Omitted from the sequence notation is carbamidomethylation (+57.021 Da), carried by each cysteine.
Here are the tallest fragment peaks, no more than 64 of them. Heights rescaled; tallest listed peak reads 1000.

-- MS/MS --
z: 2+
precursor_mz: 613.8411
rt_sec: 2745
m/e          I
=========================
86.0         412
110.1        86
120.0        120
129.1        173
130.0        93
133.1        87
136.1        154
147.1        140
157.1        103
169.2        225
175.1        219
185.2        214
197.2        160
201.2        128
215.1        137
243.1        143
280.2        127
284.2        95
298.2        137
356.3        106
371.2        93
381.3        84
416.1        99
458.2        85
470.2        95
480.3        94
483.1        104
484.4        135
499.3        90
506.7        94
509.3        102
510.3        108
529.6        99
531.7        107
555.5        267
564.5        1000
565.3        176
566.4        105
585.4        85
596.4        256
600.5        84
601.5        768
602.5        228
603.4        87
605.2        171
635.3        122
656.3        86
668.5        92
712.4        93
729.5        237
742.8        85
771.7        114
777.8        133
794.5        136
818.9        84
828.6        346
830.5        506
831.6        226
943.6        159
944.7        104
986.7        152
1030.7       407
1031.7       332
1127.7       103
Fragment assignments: 175.1 (y1 +R) | 601.5 (y5) | 729.5 (y6 +Q) | 830.5 (y7 +T) | 943.6 (y8 +L) | 1030.7 (y9 +S) | 1127.7 (y10 +P) | 564.5 (y10^2+) | 197.2 (b2 +VP) | 284.2 (b3 +S) | 157.1 (y1-H2O) | 712.4 (y6-NH3) | 480.3 (b5-H2O) | 169.2 (a2) | 605.2 (precursor-H2O^2+) | 86.0 (Imm-L/I) | 602.5 (y5 M+1) | 831.6 (y7 M+1) | 944.7 (y8 M+1) | 1031.7 (y9 M+1)
Candidate: VPSLTQPSLER, probability 99%
Molecular formula: C53H91N15O18; Calculated monoisotopic mass: 1225.6667 Da; Error: +0.8 ppm; Matched intensity: 50%; Cleavages seen: 7 of 10; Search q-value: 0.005; From protein: Uncharacterized protein (TGME49_245640, A0A125YPZ5); Taxon: Toxoplasma gondii; Residues whose order the peaks leave open: P7-E10

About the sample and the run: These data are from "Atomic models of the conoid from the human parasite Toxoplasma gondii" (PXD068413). Sample species: Toxoplasma gondii. Cryo-EM structures of the Toxoplasma gondii conoid complexes were determined and conoid proteins identified. Proteomics of isolated conoid preparations (gel-separated, pooled sections) supported protein identification; a single run is deposited. Proteolysis was carried out with trypsin. Instrument used: Orbitrap Eclipse. Fragment m/z values are accurate only to about 0.5.